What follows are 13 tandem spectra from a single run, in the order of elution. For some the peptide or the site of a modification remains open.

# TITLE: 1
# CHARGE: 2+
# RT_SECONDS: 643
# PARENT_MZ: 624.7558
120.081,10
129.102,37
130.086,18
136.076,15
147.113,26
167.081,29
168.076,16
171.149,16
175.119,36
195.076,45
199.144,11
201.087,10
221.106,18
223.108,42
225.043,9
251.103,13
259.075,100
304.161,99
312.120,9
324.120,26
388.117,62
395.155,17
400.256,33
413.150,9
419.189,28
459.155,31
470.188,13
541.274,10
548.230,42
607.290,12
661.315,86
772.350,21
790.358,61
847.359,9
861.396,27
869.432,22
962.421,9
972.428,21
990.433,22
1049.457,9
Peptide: E(-18.01)M(+15.99)EAELEDER, probability 70%; alternatively EM(+15.99)E(-18.01)AELEDER, probability 15%
The site of the modification is ambiguous.
Assigned peaks (first sequence): 175.12 is y1, 304.16 is y2, 419.19 is y3, 548.23 is y4, 661.32 is y5, 790.36 is y6, 861.40 is y7, 990.43 is y8, 259.08 is b2, 388.12 is b3, 459.16 is b4, 772.35 is y6-H2O, 972.43 is y8-H2O, 195.08 is b2-CH4SO, 324.12 is b3-CH4SO, 395.16 is b4-CH4SO, 201.09 is internal EA

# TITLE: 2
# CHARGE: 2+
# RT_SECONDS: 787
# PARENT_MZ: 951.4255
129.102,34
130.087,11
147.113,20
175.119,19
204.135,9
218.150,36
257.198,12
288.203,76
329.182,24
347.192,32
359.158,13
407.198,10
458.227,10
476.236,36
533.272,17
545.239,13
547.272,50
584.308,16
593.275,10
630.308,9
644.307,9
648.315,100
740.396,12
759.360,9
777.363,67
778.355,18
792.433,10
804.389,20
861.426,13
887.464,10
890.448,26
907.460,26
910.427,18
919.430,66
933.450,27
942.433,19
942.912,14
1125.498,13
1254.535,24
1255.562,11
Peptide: KKM[+15.9949]EDGVGC[+47.9847]LETAEEAK, probability 40%
Assigned peaks: 147.11 is y1, 218.15 is y2, 347.19 is y3, 476.24 is y4, 547.27 is y5, 777.36 is y7, 890.45 is y8, 257.20 is b2, 533.27 is b4, 804.39 is b7, 861.43 is b8, 1125.50 is b10, 1254.54 is b11, 129.10 is y1-H2O, 130.09 is y1-NH3, 329.18 is y3-H2O, 458.23 is y4-H2O, 630.31 is y6-H2O, 759.36 is y7-H2O, 584.31 is b5-CH4SO, 740.40 is b7-CH4SO, 919.43 is prec-CH4SO^2, 942.43 is prec-H2O^2, 942.91 is prec-NH3^2

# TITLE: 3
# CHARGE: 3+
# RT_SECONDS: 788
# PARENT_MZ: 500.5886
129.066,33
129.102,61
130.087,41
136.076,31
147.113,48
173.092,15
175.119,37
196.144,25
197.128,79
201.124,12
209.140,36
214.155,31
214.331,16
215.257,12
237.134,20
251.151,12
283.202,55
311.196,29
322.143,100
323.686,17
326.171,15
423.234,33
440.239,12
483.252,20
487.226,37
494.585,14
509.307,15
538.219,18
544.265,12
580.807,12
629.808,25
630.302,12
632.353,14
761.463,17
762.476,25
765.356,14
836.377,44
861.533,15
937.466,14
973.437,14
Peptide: QIATLHAQVT(+27.99)DM(+15.99)K, probability 85%
Formula: C63H106N18O22S
Bonds covered: 6 of 12
Order taken from the database: Q1-I2, A3-L5, Q8-V9, T10-M12
Assigned peaks: 147.11 is y1, 538.22 is y4, 765.36 is y6, 836.38 is y7, 973.44 is y8, 487.23 is y8^2, 629.81 is y11^2, 129.10 is y1-H2O, 130.09 is y1-NH3, 509.31 is b5-H2O, 323.69 is b6-H2O^2, 423.23 is b8-H2O^2, 214.16 is a2, 494.59 is prec-H2O^3

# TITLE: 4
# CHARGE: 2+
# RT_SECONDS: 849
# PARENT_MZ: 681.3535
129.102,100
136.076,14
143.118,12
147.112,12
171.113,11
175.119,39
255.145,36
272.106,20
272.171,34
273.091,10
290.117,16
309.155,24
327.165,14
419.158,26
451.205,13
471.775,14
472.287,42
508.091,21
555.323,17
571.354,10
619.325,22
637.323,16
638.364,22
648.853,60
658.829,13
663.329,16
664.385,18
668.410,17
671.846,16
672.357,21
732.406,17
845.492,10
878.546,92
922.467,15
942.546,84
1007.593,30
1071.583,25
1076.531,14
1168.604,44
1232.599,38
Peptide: KC[+58.0055]EPIIM[+15.9949]TVPR picked at isotope +1, probability 90%
Assigned peaks: 175.12 is y1, 272.17 is y2, 472.29 is y4, 619.33 is y5, 732.41 is y6, 845.49 is y7, 942.55 is y8, 471.78 is y8^2, 1071.58 is y9, 1232.60 is y10, 290.12 is b2, 419.16 is b3, 255.15 is y2-NH3, 555.32 is y5-CH4SO, 668.41 is y6-CH4SO, 878.55 is y8-CH4SO, 1007.59 is y9-CH4SO, 1168.60 is y10-CH4SO, 272.11 is b2-H2O, 273.09 is b2-NH3, 648.85 is prec-CH4SO^2, 671.85 is prec-H2O^2

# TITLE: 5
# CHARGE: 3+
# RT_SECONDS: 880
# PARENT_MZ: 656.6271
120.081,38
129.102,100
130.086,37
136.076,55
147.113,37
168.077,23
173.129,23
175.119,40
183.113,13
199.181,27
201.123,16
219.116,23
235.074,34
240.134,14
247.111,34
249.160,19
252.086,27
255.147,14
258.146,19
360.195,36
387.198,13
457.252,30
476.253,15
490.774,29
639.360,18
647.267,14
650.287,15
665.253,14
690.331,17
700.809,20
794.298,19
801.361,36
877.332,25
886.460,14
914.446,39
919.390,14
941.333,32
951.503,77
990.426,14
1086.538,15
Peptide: no confident match

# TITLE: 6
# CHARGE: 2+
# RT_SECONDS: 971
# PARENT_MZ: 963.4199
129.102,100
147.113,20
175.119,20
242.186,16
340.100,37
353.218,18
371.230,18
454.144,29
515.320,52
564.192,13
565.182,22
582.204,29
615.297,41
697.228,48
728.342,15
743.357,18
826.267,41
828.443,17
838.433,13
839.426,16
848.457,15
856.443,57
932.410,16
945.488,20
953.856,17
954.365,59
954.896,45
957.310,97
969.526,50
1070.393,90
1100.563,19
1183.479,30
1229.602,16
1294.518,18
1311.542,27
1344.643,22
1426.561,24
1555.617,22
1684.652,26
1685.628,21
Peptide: none found

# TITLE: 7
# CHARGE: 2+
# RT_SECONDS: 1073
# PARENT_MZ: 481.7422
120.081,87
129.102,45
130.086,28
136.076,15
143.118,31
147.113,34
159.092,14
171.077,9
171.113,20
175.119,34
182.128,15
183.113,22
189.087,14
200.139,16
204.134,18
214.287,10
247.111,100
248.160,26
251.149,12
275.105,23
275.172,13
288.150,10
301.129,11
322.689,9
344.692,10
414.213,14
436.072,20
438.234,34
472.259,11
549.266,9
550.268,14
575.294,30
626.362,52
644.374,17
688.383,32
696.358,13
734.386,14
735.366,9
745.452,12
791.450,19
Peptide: C[+58.0055]IIHYAGK, probability 90%
Assigned peaks: 147.11 is y1, 204.13 is y2, 275.17 is y3, 438.23 is y4, 575.29 is y5, 288.15 is y5^2, 688.38 is y6, 344.69 is y6^2, 275.11 is b2, 129.10 is y1-H2O, 130.09 is y1-NH3, 247.11 is a2, 414.21 is internal IHY, 136.08 is Imm-Y

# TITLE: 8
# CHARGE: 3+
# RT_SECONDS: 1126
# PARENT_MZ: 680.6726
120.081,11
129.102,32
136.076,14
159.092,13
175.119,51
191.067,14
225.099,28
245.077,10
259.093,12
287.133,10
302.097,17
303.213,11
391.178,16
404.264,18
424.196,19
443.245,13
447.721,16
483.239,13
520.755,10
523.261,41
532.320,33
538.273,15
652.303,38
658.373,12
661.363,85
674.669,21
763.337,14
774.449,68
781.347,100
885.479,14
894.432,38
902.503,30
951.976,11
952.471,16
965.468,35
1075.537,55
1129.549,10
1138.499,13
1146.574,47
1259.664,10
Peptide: no peptide assigned

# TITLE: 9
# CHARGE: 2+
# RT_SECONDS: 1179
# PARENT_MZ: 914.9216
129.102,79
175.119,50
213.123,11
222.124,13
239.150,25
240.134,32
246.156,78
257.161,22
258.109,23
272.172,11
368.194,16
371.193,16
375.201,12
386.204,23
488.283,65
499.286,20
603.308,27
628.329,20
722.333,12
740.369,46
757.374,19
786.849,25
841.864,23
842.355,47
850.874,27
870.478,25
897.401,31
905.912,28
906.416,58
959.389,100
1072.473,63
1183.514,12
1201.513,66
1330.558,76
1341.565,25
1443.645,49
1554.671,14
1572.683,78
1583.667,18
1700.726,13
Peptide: no confident match

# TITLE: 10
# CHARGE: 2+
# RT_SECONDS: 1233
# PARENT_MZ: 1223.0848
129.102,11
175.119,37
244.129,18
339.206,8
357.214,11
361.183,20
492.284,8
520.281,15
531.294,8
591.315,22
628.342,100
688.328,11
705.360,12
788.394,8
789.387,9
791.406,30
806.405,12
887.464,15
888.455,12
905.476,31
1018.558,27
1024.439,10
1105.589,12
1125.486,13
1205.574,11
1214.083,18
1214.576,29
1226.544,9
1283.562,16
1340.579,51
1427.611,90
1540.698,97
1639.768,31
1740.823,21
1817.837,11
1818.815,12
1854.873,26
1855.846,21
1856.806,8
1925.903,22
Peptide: KDLYANTVLSGGTT(+27.99)M(+15.99)YPDIADR, probability 45%
Assigned peaks: 175.12 is y1, 361.18 is y3, 1125.49 is y9, 1226.54 is y10, 1283.56 is y11, 1340.58 is y12, 1427.61 is y13, 1540.70 is y14, 1639.77 is y15, 1740.82 is y16, 1854.87 is y17, 1925.90 is y18, 244.13 is b2, 357.21 is b3, 520.28 is b4, 591.32 is b5, 705.36 is b6, 806.41 is b7, 905.48 is b8, 1018.56 is b9, 1105.59 is b10, 339.21 is b3-H2O, 688.33 is b6-NH3, 788.39 is b7-H2O, 789.39 is b7-NH3, 887.46 is b8-H2O, 888.46 is b8-NH3, 492.28 is a4, 1214.08 is prec-H2O^2, 1214.58 is prec-NH3^2

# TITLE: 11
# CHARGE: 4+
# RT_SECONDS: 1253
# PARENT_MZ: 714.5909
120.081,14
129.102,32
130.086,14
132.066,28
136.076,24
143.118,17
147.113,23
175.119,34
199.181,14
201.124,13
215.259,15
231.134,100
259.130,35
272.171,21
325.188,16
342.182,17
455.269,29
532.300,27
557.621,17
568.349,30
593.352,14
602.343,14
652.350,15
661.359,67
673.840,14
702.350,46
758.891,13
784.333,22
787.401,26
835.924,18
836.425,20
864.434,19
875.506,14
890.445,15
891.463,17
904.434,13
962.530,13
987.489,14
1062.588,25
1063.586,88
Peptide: NWRDPDQTDGPGLS(+27.99)YLSSHIANVER, probability 10%; alternatively NWRDPDQTDGPGLSYLS(+27.99)SHIANVER, probability 10%; alternatively NWRDPDQTDGPGLSYLSS(+27.99)HIANVER, probability 10%
The site of the modification is ambiguous.
Assigned peaks (first sequence): 175.12 is y1, 702.35 is y12^2, 758.89 is y13^2, 787.40 is y14^2, 835.92 is y15^2, 557.62 is y15^3, 864.43 is y16^2, 784.33 is b6, 325.19 is internal GPGL, 136.08 is Imm-Y, 836.43 is y15^2 13C

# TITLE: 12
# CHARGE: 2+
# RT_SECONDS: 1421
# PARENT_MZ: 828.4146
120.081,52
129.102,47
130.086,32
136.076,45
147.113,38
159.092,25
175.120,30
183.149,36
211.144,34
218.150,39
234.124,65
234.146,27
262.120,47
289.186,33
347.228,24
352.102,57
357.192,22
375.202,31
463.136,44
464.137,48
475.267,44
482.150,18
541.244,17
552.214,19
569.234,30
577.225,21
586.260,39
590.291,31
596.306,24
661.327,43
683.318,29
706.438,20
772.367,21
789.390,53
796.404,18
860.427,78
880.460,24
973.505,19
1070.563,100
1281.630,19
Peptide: NFINN(-17.03)PLAQADWAAK, probability 35%; alternatively NFIN(-17.03)NPLAQADWAAK, probability 35%
The site of the modification is ambiguous.
Assigned peaks (first sequence): 147.11 is y1, 218.15 is y2, 289.19 is y3, 475.27 is y4, 590.29 is y5, 661.33 is y6, 789.39 is y7, 860.43 is y8, 973.51 is y9, 1070.56 is y10, 1281.63 is y12, 262.12 is b2, 375.20 is b3, 586.26 is b5, 683.32 is b6, 796.40 is b7, 129.10 is y1-H2O, 130.09 is y1-NH3, 772.37 is y7-NH3, 357.19 is b3-H2O, 569.23 is b5-NH3, 234.12 is a2, 183.15 is internal PL-CO, 211.14 is internal PL, 596.31 is internal PLAQAD, 120.08 is Imm-F, 159.09 is Imm-W

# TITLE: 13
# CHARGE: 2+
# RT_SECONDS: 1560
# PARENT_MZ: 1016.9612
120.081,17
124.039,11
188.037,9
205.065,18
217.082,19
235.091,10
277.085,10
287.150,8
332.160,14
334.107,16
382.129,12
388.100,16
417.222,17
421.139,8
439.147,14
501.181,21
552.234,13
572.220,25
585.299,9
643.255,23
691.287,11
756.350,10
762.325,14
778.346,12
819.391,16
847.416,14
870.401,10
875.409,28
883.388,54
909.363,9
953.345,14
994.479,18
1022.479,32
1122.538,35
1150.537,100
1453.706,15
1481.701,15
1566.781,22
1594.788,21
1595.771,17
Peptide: FRC[+58.0055]PEALFQPSFLGM[+15.9949]ES, probability 90%
Assigned peaks: 235.09 is y2, 382.13 is y3, 439.15 is y4, 552.23 is y5, 883.39 is y8, 691.29 is b5, 762.33 is b6, 875.41 is b7, 1022.48 is b8, 1150.54 is b9, 1481.70 is b12, 1594.79 is b13, 217.08 is y2-H2O, 421.14 is y4-H2O, 819.39 is y8-CH4SO, 287.15 is b2-NH3, 847.42 is a7, 994.48 is a8, 1122.54 is a9, 1566.78 is a13, 205.07 is internal GM[+15.9949], 277.09 is internal M[+15.9949]E, 332.16 is internal PSF, 334.11 is internal GM[+15.9949]E, 120.08 is Imm-F

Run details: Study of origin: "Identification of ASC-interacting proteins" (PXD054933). Sample organism: Mus musculus. Immunoprecipitation-mass spectrometry with an anti-ASC antibody was used to find proteins that interact with ASC during NLRP3 inflammasome stimulation. Wild-type and Asc knockout mouse bone marrow-derived macrophages were stimulated with LPS and ATP. The knockout IP serves as the background control. Recorded for this sample: material: bone marrow-derived macrophages; genotype: wild type; treatment: LPS plus ATP; dose: LPS 500 ng/mL, ATP 5 mM; extract: anti-ASC immunoprecipitation. The protease used was trypsin. The peptide ions were fragmented by HCD; the mass spectrometer was Q Exactive HF.